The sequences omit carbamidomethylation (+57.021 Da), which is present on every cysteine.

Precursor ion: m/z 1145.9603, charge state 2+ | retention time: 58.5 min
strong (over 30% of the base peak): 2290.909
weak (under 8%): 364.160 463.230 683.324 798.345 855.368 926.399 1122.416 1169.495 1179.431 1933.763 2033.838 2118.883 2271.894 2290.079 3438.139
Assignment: DGSVSCECDIGWAGNGYVCGK (confidence 0.55)
Neutral mass: 2289.906 Da
Fragment annotation: 364.160 y3, 463.230 y4, 683.324 y6, 2118.883 y19, 2290.909 p

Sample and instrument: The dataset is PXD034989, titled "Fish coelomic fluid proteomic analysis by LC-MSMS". The proteins had been digested by trypsin. Mass spectrometer: timsTOF Pro.